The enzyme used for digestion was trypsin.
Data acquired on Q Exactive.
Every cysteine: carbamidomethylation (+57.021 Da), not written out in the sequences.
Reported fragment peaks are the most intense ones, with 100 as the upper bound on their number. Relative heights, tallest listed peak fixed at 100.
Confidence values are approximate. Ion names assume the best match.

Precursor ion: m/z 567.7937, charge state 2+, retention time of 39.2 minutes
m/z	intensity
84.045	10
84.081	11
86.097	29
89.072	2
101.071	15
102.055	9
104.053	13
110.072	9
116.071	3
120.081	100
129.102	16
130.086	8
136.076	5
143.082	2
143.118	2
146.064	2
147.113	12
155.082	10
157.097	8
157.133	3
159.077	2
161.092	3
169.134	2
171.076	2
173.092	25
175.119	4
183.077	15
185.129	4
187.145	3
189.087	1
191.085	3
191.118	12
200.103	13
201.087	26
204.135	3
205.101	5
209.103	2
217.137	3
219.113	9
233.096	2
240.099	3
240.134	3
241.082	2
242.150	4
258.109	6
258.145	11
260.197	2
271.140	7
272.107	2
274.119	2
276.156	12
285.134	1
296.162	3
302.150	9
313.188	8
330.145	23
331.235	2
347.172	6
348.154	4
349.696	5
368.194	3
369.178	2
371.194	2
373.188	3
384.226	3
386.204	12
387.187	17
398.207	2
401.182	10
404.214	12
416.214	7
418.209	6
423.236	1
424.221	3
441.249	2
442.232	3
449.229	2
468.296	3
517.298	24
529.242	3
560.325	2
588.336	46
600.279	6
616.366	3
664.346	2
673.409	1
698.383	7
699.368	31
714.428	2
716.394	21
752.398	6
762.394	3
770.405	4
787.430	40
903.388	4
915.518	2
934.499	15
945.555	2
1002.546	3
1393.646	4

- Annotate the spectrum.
  * 147.113 = y_1
* 276.156 = y_2
* 404.214 = y_3
* 517.298 = y_4
* 588.336 = y_5
* 716.394 = y_6
* 787.430 = y_7
* 934.499 = y_8
* 201.087 = b_2
* 348.154 = b_3
* 129.102 = y_1-H2O
* 130.086 = y_1-NH3
* 258.145 = y_2-H2O
* 386.204 = y_3-H2O
* 387.187 = y_3-NH3
* 698.383 = y_6-H2O
* 699.368 = y_6-NH3
* 349.696 = y_6-H2O++
* 770.405 = y_7-NH3
* 183.077 = b_2-H2O
* 330.145 = b_3-H2O
* 401.182 = b_4-H2O
* 529.242 = b_5-H2O
* 600.279 = b_6-H2O
* 102.055 = a_1
* 173.092 = a_2
* 157.133 = internal-AL-CO
* 185.129 = internal-AL
* 191.118 = internal-AF-CO
* 200.103 = internal-AQ
* 219.113 = internal-AF
* 240.099 = internal-QE-H2O
* 242.150 = internal-LQ
* 258.109 = internal-QE
* 271.140 = internal-AQA
* 313.188 = internal-QAL
* 347.172 = internal-FAQ
* 371.194 = internal-LQE
* 384.226 = internal-AQAL
* 418.209 = internal-AFAQ
* 441.249 = internal-QALQ
* 442.232 = internal-ALQE
* 84.045 = Imm-E-H2O
* 84.081 = Imm-K-NH3
* 86.097 = Imm-L/I
* 101.071 = Imm-Q
* 120.081 = Imm-F

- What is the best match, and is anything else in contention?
  EAFAQALQEK
ID confidence: very high, 99%